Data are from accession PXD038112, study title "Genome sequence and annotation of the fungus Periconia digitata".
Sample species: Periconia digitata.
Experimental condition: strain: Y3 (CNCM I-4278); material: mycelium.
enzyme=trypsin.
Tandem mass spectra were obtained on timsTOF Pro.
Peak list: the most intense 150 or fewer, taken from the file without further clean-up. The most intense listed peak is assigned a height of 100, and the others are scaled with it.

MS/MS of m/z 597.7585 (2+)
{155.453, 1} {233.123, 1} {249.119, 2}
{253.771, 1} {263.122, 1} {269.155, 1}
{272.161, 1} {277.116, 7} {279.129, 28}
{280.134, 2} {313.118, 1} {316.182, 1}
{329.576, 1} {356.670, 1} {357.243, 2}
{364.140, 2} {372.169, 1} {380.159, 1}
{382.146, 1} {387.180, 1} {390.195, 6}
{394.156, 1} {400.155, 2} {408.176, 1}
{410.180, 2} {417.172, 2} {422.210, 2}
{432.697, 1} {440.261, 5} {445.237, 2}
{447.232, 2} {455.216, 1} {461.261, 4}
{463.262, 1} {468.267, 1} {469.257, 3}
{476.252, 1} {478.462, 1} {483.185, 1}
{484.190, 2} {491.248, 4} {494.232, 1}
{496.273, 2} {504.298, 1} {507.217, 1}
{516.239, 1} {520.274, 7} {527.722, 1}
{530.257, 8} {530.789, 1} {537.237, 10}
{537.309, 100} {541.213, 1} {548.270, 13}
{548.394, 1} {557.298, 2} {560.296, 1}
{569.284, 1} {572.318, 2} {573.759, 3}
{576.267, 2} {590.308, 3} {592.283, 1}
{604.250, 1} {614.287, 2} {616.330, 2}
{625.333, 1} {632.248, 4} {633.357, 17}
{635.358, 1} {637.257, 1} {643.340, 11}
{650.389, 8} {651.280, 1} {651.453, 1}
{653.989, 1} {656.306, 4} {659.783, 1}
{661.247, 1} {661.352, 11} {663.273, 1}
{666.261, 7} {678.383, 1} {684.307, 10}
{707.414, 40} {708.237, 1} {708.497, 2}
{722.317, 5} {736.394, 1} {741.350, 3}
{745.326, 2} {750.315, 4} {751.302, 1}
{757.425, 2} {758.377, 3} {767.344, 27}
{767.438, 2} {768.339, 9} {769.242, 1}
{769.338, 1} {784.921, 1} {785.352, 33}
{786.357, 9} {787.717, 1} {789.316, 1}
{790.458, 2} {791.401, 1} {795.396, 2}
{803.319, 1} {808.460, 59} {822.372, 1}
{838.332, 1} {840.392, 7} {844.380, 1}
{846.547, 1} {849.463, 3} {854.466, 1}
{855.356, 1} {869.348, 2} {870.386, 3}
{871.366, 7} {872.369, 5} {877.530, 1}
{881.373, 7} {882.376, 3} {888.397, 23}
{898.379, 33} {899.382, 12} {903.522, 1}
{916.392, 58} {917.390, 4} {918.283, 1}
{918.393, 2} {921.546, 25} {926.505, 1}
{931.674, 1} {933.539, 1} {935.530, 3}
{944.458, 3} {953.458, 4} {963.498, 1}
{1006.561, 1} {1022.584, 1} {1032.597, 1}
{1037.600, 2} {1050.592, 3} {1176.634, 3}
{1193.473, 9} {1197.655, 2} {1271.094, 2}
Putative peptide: NGLHDFTMPY, probability 0.98
Modifications: none; Chemical formula: C54H75N13O16S; Error: -12.6 ppm; Intensity explained: 33%; From protein: Clathrin heavy chain (PDIGIT_LOCUS14676, A0A9W4XRF2); Residues: 1599-1608
Fragment matches: 916.392 b8, 785.352 b7, 898.379 b8-18, 279.129 y2, 767.344 b7-18, 888.397 a8, 899.382 b8-18 M+1, 684.307 b6, 537.237 b5, 786.357 b7 M+1, 917.390 b8 M+1, 656.306 a6, 410.180 y3, 918.393 b8 M+2, 422.210 b4, 280.134 y2 M+1, 507.217 b9^2, 380.159 int FTM